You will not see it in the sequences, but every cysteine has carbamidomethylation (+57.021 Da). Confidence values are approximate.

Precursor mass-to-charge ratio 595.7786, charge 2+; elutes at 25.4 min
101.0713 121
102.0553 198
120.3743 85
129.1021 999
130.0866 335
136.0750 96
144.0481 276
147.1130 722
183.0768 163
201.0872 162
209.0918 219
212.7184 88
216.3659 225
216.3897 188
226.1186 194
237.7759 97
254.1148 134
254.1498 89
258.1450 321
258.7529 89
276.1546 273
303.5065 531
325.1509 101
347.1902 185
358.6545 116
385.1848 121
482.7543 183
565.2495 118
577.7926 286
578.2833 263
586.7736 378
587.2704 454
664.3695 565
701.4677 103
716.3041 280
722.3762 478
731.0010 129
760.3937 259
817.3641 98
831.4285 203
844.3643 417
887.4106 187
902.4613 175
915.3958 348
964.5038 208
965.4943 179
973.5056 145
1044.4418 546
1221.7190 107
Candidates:
#1 (+42.01)-RADEMAQAEK (0.55)
What each peak is: Q immonium at 101.0713, E immonium at 102.0553, y1-H2O at 129.1021, y1-NH3 at 130.0866, y1 at 147.1130, y2-H2O at 258.1450, y2 at 276.1546, y3 at 347.1902, b6^2+ at 358.6545, b3 at 385.1848, precursor-H2O^2+ at 586.7736, precursor-NH3^2+ at 587.2704, b6 at 716.3041, b7 at 844.3643, b8 at 915.3958, b9 at 1044.4418

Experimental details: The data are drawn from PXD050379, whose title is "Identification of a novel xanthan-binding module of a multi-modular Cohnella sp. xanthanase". Source species: Cohnella sp. Recorded for this sample: strain: 56 VKM B-36720; genome: JAZDQE000000000; material: culture supernatant (secretome); extract: in-gel tryptic digest. For digestion, trypsin was used. Recorded with HCD fragmentation (instrument: Q Exactive HF).